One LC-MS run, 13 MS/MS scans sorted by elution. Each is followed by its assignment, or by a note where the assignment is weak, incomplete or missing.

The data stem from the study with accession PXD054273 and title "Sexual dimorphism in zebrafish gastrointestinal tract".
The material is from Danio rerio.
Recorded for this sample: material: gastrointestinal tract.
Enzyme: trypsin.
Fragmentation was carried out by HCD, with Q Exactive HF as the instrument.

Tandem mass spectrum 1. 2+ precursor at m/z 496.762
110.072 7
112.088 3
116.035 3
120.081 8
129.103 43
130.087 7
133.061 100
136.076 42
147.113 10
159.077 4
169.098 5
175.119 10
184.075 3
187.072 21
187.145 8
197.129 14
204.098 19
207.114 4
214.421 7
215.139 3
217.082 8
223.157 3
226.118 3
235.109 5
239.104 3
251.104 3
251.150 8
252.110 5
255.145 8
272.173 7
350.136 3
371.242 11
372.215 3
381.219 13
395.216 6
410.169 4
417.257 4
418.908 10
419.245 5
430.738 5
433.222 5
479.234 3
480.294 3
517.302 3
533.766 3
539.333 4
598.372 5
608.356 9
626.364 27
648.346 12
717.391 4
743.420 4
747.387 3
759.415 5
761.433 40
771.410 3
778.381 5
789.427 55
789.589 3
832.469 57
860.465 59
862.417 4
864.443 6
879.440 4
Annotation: y1 +N = 133.061, y2 +A = 204.098, y7 = 778.381, y8 +T = 879.440, b2 +LT = 215.139, b3 +R = 371.242, b5 +PA = 539.333, b6 +S = 626.364, b7 +Y = 789.427, b7^2 = 395.216, b8 +A = 860.465, b8^2 = 430.738, y1-NH3 = 116.035, y2-NH3 = 187.072, y3-NH3 = 350.136, y8-NH3 = 862.417, b2-H2O = 197.129, b6-H2O = 608.356, b7-H2O = 771.410, a2 = 187.145, a6 = 598.372, a7 = 761.433, a8 = 832.469, int. AS = 159.077, int. PA = 169.098, int. YA-CO = 207.114, int. YA = 235.109, int. SY = 251.104, R-NH3 immonium = 112.088, Y immonium = 136.076
Proposed peptide: LTRPASYAN
ID confidence: 0.99
Lower-ranked matches: nothing close

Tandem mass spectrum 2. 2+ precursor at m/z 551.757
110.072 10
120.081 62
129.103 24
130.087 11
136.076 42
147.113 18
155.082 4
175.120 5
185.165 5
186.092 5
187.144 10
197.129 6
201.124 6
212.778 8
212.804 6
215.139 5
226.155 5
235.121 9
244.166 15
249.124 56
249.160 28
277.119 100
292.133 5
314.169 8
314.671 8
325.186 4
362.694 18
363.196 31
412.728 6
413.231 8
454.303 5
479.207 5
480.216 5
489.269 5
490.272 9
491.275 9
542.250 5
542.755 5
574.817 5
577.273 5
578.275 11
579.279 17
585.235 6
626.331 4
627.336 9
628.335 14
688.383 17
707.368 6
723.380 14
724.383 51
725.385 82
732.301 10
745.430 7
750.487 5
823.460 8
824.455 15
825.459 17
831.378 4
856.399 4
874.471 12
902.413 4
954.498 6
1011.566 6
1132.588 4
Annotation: y1 +K = 147.113, y4 +YC(cam)D = 585.235, y5 +F = 732.301, y6 +V = 831.378, y7 +A = 902.413, y1-H2O = 129.103, y1-NH3 = 130.087, precursor-H2O^2 = 542.250, F immonium = 120.081, Y immonium = 136.076, precursor-H2O^2 isotope = 542.755
Proposed peptide: QAAVFYC(cam)DK with an M+1 precursor
ID confidence: 0.85
Lower-ranked matches: none of these (0.15)

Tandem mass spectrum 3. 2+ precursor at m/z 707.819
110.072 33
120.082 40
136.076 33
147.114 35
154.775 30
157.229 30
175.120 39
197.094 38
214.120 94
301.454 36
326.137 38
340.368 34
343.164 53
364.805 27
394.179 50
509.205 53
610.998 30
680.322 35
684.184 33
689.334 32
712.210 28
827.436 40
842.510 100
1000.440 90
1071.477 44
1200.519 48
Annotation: y1 +K = 147.114, y3 +C(cam)S = 394.179, y4 +D = 509.205, y9 = 1000.440, y10 +A = 1071.477, y11 +E = 1200.519, b2 +VN = 214.120, b3 +E = 343.164, b2-NH3 = 197.094, b3-NH3 = 326.137, F immonium = 120.082
Proposed peptide: VNEAGSFTVDC(cam)SK with an M+1 precursor
ID confidence: 0.99
Lower-ranked matches: nothing close

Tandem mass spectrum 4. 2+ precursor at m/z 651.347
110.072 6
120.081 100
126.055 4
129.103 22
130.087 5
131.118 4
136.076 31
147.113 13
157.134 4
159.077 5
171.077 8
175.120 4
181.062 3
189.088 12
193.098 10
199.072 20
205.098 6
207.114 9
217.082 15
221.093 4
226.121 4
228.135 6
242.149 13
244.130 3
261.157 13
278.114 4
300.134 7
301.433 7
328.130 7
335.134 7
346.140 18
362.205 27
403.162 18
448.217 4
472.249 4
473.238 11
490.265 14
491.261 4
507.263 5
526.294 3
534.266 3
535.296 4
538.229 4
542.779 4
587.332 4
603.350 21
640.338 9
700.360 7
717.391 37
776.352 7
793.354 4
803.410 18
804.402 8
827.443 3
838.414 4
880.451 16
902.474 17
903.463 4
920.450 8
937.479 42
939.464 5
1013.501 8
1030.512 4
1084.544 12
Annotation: y1 +K = 147.113, y5 = 640.338, y6 +Y = 803.410, y7 +V = 902.474, b2 +SA = 159.077, y1-H2O = 129.103, y1-NH3 = 130.087, y8-NH3 = 1013.501, y8-NH3^2 = 507.263, H immonium = 110.072, Y immonium = 136.076
Proposed peptide: SALQVYADH(cam)LK
ID confidence: 0.50
Lower-ranked matches: SALQVYAD(cam)HLK (0.20); none of these (0.30)

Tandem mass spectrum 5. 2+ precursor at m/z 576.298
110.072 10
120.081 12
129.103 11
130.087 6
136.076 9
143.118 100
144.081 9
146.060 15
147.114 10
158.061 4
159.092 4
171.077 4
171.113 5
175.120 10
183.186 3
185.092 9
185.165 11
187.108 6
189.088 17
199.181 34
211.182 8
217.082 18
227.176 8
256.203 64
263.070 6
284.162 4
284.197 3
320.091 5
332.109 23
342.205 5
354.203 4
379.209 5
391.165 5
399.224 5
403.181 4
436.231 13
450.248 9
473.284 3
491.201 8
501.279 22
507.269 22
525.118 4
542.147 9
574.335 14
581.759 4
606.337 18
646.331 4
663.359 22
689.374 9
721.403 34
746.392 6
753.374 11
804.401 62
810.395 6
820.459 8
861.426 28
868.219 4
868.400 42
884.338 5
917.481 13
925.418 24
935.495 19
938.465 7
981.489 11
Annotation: y1 +R = 175.120, y3 +GF = 379.209, y4 +A = 450.248, y6 +GV = 606.337, y7 +M(ox) = 753.374, y8 +D = 868.400, y9 +I = 981.489, b1 +(cam)-L = 171.113, b2 +I = 284.197, b3 +D = 399.224, y7-CH4SO = 689.374, y8-CH4SO = 804.401, y9-CH4SO = 917.481, a1 = 143.118, a2 = 256.203, int. DM(ox)G = 320.091, F immonium = 120.081
Proposed peptide: (cam)-LIDM(ox)GVAGFR
ID confidence: 0.35
Lower-ranked matches: none of these (0.65)

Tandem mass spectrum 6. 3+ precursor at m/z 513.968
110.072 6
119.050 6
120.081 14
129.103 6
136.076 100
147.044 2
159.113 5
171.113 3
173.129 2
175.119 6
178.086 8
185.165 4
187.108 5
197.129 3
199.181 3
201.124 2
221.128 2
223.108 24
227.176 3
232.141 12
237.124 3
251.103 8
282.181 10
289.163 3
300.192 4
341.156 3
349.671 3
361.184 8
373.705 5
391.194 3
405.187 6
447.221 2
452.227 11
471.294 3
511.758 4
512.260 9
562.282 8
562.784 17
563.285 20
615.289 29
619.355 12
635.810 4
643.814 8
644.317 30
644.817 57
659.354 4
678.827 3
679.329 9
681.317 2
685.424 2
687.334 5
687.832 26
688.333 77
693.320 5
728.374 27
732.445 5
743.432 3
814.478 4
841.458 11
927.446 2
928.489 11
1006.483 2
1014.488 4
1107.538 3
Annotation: y1 +R = 175.119, y2 +G = 232.141, y3 +G = 289.163, y4 +Y = 452.227, y5 +Y = 615.289, y6 +L = 728.374, y7 +I = 841.458, y8 +S = 928.489, b2 +SL = 201.124, a2 = 173.129, int. VSI-H2O = 282.181, int. VSI = 300.192, Y immonium = 136.076
Proposed peptide: SLALKVSILYYGGR
ID confidence: 0.99
Lower-ranked matches: nothing close

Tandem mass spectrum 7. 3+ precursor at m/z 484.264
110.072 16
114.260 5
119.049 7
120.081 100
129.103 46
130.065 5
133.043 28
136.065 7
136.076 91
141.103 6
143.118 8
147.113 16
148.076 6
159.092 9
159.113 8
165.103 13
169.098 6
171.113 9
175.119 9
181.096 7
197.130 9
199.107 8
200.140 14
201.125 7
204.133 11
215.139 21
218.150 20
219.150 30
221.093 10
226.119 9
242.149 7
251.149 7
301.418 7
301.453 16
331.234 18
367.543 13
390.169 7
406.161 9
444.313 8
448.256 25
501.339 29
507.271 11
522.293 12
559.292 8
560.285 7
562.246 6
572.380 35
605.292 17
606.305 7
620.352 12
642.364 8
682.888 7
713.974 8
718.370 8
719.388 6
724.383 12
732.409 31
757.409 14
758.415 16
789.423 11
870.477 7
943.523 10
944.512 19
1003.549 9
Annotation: y1 +K = 147.113, y2 +A = 218.150, y3 +L = 331.234, y4 +L = 444.313, y5 +G = 501.339, y6 +A = 572.380, y7 +C(cam) = 732.409, b2 +AK = 200.140, b5 +FEE = 605.292, b6 +L = 718.370, b10^2 = 560.285, y1-H2O = 129.103, y2-NH3 = 201.125, b3-H2O^2 = 165.103, int. AGL = 242.149, int. FEE = 406.161, F immonium = 120.081, C(cam) immonium = 133.043
Proposed peptide: AKFEELC(cam)AGLLAK with an M+1 precursor
ID confidence: 0.99
Lower-ranked matches: nothing close

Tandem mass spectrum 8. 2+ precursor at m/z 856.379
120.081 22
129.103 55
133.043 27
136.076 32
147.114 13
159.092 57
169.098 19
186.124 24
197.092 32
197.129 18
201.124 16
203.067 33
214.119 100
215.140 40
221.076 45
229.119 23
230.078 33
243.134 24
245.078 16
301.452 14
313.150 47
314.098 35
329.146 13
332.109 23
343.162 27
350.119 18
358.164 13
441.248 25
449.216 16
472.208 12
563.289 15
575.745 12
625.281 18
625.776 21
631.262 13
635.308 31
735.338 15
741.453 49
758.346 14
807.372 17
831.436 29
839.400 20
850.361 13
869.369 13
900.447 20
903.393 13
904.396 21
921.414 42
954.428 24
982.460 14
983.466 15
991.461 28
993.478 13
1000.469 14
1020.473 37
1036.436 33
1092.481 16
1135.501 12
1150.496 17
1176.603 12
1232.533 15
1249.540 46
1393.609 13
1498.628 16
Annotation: y2 +DS = 221.076, y3 +E = 350.119, y12 = 1498.628, b2 +VN = 214.119, b6 = 758.346, b7 +Y = 921.414, b8 +V = 1020.473, b10 +ND = 1249.540, b10^2 = 625.281, y2-H2O = 203.067, y3-H2O = 332.109, b2-NH3 = 197.092, b7-H2O = 903.393, b7-NH3 = 904.396, b10-NH3 = 1232.533, a2 = 186.124, int. VND = 329.146, int. NDL = 343.162, Y immonium = 136.076, W immonium = 159.092
Proposed peptide: VNWDDKYVNDLEDS
ID confidence: 0.98
Lower-ranked matches: nothing close

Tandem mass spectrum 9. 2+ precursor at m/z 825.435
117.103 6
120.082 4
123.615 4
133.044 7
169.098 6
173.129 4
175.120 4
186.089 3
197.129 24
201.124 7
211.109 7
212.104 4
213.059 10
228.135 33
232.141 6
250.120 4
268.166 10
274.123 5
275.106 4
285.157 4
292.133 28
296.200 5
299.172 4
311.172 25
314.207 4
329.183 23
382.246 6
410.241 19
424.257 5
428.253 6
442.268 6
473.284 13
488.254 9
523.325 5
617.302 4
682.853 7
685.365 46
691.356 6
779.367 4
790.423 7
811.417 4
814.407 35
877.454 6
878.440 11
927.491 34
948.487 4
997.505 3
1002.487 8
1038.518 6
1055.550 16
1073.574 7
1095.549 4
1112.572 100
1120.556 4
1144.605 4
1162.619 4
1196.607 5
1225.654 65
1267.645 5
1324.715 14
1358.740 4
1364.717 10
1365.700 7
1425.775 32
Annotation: y2 +C(cam)L = 292.133, y4 +PV = 488.254, y7 +HVS = 811.417, y11 = 1196.607, y12 +A = 1267.645, y13^2 +P = 682.853, b12 = 1162.619, b14 +PV = 1358.740, y2-H2O = 274.123, b2-H2O = 197.129, b3-H2O = 268.166, b12-H2O = 1144.605, C(cam) immonium = 133.044
Proposed peptide: LTAPASLNAHVSPVC(cam)L
ID confidence: 0.90
Lower-ranked matches: nothing close

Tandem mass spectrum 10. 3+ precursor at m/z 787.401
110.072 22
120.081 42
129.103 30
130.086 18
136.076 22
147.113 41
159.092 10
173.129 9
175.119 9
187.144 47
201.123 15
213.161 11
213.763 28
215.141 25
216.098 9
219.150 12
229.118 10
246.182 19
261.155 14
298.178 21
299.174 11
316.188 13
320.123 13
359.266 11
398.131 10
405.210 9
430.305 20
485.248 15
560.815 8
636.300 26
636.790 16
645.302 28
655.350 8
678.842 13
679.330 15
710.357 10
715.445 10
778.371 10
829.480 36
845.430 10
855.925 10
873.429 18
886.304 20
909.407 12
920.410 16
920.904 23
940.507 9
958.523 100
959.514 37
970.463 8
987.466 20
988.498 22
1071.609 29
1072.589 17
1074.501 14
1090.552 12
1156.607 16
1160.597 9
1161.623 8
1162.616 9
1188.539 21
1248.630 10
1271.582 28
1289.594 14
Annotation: y1 +K = 147.113, y2 +V = 246.182, y3 +L = 359.266, y4 +A = 430.305, y7 +ND(cam)I = 829.480, y8 +E = 958.523, y9 +I = 1071.609, b4 = 485.248, b6 +PQ = 710.357, b7 +Y = 873.429, b8 +N = 987.466, b9 +S = 1074.501, b10 +N = 1188.539, b11 +T = 1289.594, b11^2 = 645.302, b15^2 = 909.407, y1-H2O = 129.103, y1-NH3 = 130.086, y8-H2O = 940.507, b11-H2O = 1271.582, b11-H2O^2 = 636.300, b11-NH3^2 = 636.790, a2 = 219.150, a7 = 845.430, int. TI-CO = 187.144, int. LV = 213.161, int. TI = 215.141, int. NT = 216.098, H immonium = 110.072, F immonium = 120.081, Y immonium = 136.076
Proposed peptide: VFTHPQYNSNTIEND(cam)IALVK
ID confidence: 0.75
Lower-ranked matches: none of these (0.25)

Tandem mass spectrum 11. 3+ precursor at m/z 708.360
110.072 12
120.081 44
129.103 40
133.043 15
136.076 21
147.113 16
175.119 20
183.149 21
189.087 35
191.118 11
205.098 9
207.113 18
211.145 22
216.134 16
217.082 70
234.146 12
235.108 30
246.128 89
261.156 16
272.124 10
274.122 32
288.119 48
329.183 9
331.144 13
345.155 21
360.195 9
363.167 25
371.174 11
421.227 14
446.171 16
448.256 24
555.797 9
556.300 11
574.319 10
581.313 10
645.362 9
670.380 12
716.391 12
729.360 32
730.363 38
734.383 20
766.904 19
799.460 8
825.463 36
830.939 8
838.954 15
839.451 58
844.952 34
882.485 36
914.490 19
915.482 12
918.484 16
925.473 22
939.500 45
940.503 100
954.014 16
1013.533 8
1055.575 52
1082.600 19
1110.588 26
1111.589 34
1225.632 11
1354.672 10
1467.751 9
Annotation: y1 +K = 147.113, y2 +N = 261.156, y5 +AEI = 574.319, y6 +A = 645.362, y7 +A = 716.391, y10 +PEI = 1055.575, y14^2 = 766.904, y16^2 +GV = 844.952, y17^2 +F = 918.484, b2 +SE = 217.082, b3 +A = 288.119, y1-H2O = 129.103, y9-H2O = 940.503, a2 = 189.087, int. GVD = 272.124, F immonium = 120.081
Proposed peptide: SEAFGVDFSKPEIAAAEINK
ID confidence: 0.99
Lower-ranked matches: nothing close

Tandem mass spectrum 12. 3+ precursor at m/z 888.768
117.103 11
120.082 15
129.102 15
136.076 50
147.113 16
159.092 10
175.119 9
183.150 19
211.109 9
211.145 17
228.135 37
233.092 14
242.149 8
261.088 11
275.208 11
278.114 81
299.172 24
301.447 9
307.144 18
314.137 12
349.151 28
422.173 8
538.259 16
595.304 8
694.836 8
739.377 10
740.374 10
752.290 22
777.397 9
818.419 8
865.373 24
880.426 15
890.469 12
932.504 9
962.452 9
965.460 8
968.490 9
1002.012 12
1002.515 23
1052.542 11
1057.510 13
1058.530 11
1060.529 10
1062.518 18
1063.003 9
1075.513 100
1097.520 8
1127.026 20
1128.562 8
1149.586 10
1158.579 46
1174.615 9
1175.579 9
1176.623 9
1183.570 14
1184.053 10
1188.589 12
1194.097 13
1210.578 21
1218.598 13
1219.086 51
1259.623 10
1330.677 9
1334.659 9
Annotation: none
Proposed peptide: unidentified

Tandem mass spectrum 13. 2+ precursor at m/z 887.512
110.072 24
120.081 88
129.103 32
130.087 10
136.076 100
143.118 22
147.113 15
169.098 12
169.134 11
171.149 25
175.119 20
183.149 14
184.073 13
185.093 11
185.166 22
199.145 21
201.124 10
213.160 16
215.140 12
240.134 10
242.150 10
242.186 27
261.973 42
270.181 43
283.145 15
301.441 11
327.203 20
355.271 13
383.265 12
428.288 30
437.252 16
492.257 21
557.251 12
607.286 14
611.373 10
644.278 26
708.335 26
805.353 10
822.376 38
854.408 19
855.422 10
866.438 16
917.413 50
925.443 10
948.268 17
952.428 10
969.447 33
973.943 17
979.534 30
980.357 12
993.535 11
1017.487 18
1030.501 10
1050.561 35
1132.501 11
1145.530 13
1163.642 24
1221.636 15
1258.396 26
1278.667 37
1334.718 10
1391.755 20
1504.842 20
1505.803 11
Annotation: y1 +R = 175.119, y3 +YV = 437.252, y6 +EKD(cam) = 866.438, y8 +AL = 1050.561, y9 +L = 1163.642, y10 +D = 1278.667, y11 +L = 1391.755, y12 +L = 1504.842, b2 +LV = 213.160, b3 +G = 270.181, b4 +L = 383.265, b6 +LD = 611.373, a2 = 185.166, a3 = 242.186, a4 = 355.271, Y immonium = 136.076
Proposed peptide: LVGLLDLALEKD(cam)YVR
ID confidence: 0.25
Lower-ranked matches: LVGLLDLALEK(cam)DYVR (0.25); LVGLLDLALE(cam)KDYVR (0.20); none of these (0.30)